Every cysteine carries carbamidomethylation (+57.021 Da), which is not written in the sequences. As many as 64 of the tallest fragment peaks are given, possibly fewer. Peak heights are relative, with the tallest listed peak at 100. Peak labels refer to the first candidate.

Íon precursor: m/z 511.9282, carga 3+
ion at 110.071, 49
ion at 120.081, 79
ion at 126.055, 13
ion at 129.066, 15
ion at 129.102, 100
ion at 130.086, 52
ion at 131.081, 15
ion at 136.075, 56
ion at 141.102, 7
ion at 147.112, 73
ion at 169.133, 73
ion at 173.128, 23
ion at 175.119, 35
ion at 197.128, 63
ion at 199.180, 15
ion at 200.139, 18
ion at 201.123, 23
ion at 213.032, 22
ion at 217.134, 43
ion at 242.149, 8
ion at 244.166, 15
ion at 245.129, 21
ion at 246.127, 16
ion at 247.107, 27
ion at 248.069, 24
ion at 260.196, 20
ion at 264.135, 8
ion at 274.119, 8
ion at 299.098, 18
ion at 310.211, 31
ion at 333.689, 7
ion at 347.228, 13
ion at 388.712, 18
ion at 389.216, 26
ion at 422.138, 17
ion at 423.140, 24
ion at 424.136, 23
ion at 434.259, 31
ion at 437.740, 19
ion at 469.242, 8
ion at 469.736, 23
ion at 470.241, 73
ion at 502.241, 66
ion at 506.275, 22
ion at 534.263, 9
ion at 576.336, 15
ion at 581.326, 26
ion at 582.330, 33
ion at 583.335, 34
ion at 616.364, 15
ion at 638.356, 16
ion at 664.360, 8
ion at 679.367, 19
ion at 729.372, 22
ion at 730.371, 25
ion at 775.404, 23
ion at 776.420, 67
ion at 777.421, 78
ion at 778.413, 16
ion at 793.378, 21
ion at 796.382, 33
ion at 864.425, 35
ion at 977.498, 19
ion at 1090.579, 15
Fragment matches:
- 110.071: immonium H
- 129.102: y1-H2O
- 130.086: y1-NH3
- 136.075: immonium Y
- 147.112: y1
- 248.069: b2
- 534.263: y4
- 793.378: y7
- 977.498: y9
- 1090.579: y10
Proposed peptide: SCPVLIASTAHYSK
Confidence in the match: very strong
Monoisotopic mass: 1532.7657 Da
Intensity explained: 22%
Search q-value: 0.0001
Source protein: Threonine synthase-like 1 (Thnsl1, Q8BH55)
Organism: Mus musculus
Order taken from the database: S1-C2, P3-V4, I6-A7, S8-A10, H11-S13

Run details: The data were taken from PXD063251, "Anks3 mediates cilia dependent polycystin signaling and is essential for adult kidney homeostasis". The biological source of the sample is Mus musculus. The study asks how Anks3 mediates cilia-dependent polycystin signaling in the kidney. Anks3 was immunoprecipitated from primary kidney cell cultures of an inducible Pkd1 conditional mouse line, with (Pkd1 knockout) or without (wild type) in vitro doxycycline induction, three mice each. The Anks3 interactors and phosphorylation changes were compared by label-free proteomics. Conditions of this sample: strain: Pkd1 flox/flox; Pax8rtTA; TetOCre; material: primary kidney cell culture; extract: anti-Anks3 immunoprecipitate, 75 kDa gel band. The digest was prepared with trypsin. The spectra were recorded on Q Exactive Plus.